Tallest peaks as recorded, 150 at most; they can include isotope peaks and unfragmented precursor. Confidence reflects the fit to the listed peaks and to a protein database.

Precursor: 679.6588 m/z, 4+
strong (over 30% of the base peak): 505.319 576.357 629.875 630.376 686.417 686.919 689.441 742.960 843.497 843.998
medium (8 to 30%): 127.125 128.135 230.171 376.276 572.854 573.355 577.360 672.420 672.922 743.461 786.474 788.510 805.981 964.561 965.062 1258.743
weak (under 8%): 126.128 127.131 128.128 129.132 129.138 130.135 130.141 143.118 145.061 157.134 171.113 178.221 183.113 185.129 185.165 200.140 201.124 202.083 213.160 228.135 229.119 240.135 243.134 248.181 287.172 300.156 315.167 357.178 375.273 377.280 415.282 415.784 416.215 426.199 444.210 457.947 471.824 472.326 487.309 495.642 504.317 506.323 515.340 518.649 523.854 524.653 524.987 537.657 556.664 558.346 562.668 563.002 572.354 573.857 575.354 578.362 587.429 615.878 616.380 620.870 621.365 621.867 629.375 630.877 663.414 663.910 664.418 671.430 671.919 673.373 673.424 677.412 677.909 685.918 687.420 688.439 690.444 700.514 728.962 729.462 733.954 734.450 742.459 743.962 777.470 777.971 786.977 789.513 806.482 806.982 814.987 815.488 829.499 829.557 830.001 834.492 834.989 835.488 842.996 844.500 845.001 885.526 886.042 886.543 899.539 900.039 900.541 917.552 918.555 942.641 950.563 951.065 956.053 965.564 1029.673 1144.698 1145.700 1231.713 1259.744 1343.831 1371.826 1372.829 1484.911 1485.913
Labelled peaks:
mz,ion
629.875,b_7(2+)
686.417,b_8(2+)
576.357,y_3
843.497,b_12(2+)
686.919,b_8(2+) 13C
630.376,b_7(2+) 13C
505.319,y_2
742.960,b_9(2+)
843.998,b_12(2+) 13C
689.441,y_4
572.854,b_6(2+)
376.276,y_1
743.461,b_9(2+) 13C
672.420,y_4-17
786.474,b_10(2+)
964.561,b_14(2+)
573.355,b_6(2+) 13C
577.360,y_3 13C
230.171,intact tag
1258.743,b_7
788.510,y_5
805.981,b_11-18(2+)
128.135,reporter
127.125,reporter
965.062,b_14(2+) 13C
690.444,y_4 13C
814.987,b_11(2+)
900.039,b_13(2+)
786.977,b_10(2+) 13C
777.470,b_10-18(2+)
1371.826,b_8
127.131,reporter
806.482,b_11-18(2+) 13C
126.128,reporter
506.323,y_2 13C
815.488,b_11(2+) 13C
630.877,b_7(2+) 13C2
900.541,b_13(2+) 13C
687.420,b_8(2+) 13C2
917.552,y_6
130.135,reporter
129.132,reporter
130.141,reporter
844.500,b_12(2+) 13C2
129.138,reporter
243.134,internal LE
1144.698,b_6
487.309,y_2-18
415.282,b_3(2+)
1259.744,b_7 13C
777.971,b_10-18(2+) 13C
202.083,internal SGG
128.128,reporter
315.167,internal ISGG
1372.829,b_8 13C
201.124,internal LS
834.989,b_12-18(2+) 13C
143.118,internal GL-28
743.962,b_9(2+) 13C2
621.365,b_7-17(2+)
471.824,b_4(2+)
834.492,b_12-18(2+)
677.412,b_8-18(2+)
1484.911,b_9
515.340,b_5(2+)
789.513,y_5 13C
185.165,internal VL-28
829.557,b_3
377.280,y_1 13C
677.909,b_8-18(2+) 13C
558.346,y_3-18
183.113,internal LS-18
620.870,b_7-18(2+)
734.450,b_9-17(2+)
942.641,b_4
587.429,b_1
1343.831,a_8
918.555,y_6 13C
185.129,internal LA
171.113,internal GL
965.564,b_14(2+) 13C2
1145.700,b_6 13C
228.135,internal NI
835.488,b_12-18(2+) 13C2
213.160,internal VL
157.134,internal LA-28
899.539,y_6-18
1231.713,y_10
1485.913,b_9 13C
733.954,b_9-18(2+)
229.119,internal EV
806.982,b_11-18(2+) 13C2
357.178,internal GGLE
145.061,internal SG
671.430,y_4-18
1029.673,b_5
673.424,y_4-17 13C
300.156,internal GLE
573.857,b_6(2+) 13C2
621.867,b_7-17(2+) 13C
472.326,b_4(2+) 13C
700.514,b_2
845.001,b_12(2+) 13C3
415.784,b_3(2+) 13C
200.140,internal NI-28
578.362,y_3 13C2
Possible identities:
  (tmt)-K(tmt)LELSDNIISGGLEVLAEK(tmt) (confidence 99%)
Modifications: a TMT 6/10/11-plex tag on the N-terminus, a TMT 6/10/11-plex tag on K1 and a TMT 6/10/11-plex tag on K19 | Elemental formula: C113[13C]12H214N25[15N]3O37 | Theoretical neutral mass: 2714.6038 Da | Precursor mass error: +0.8 ppm | Intensity explained: 92% | Backbone bonds with an ion: 18 of 18 | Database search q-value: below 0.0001 | Protein: Acidic leucine-rich nuclear phosphoprotein 32 family member E (Anp32e, P97822) | Location: 68-86 | Species: Mus musculus | Measured neutral mass: 2714.606 Da | Order taken from the database: none

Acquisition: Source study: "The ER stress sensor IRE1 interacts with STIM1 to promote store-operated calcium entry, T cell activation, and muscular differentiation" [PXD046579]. Material from Mus musculus was analysed. Sample conditions: strain: mouse embryonic fibroblasts; material: cells; medium: 25 mM glucose medium; extract: Fe-NTA phosphopeptide enrichment; mixed genotypes: IRE1 knockout and IRE1 knockout with IRE1-HA re-expression. Digestion protease: trypsin. Fragmentation by HCD; spectra measured on Orbitrap Fusion Lumos.